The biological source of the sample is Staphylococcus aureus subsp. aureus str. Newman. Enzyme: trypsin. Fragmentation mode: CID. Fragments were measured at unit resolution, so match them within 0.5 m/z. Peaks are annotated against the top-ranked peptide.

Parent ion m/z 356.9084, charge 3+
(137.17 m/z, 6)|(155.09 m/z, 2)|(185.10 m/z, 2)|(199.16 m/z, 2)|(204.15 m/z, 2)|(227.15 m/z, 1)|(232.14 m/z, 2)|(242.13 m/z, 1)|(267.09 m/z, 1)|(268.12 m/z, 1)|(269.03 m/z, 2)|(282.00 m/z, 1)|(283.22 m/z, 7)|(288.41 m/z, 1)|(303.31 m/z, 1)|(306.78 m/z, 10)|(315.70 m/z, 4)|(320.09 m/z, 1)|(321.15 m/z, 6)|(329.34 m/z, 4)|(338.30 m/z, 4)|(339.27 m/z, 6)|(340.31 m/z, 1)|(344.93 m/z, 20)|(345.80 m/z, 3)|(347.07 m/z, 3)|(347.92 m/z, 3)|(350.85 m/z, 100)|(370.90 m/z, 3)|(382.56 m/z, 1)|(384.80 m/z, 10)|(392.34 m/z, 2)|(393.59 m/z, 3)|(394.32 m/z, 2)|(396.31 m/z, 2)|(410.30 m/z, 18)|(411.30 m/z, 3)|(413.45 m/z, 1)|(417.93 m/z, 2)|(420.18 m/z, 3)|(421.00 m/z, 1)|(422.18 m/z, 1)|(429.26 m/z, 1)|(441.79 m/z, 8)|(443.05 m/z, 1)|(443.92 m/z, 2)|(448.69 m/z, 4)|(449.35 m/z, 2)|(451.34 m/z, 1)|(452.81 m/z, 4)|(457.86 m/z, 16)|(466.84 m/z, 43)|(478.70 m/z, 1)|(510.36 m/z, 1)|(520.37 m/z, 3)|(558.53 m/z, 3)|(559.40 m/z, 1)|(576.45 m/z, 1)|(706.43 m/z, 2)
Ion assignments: 283.22 (y(3) +AGK[+8.0142]), 344.93 (b(6)^2), 457.86 (b(9)^2 +PAG), 137.17 (y(1)-H2O), 384.80 (b(7)-H2O^2), 350.85 (precursor-H2O^3)
Proposed peptide: VVK[+8.0142]LQIPAGK[+8.0142] (90%)
Mods: a heavy SILAC label on K3 and a heavy SILAC label on K10 | Molecular formula: C37[13C]12H89N9[15N]4O12 | Precursor error: -0.4 ppm | Intensity explained: 46% | Backbone bonds with an ion: 3 of 9 | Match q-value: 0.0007 | Protein match: Large ribosomal subunit protein uL11 (rplK, P0A0F1) | Location: 8-17 | Observed mass: 1067.703 Da | Order taken from the database: V1-I6, A8-G9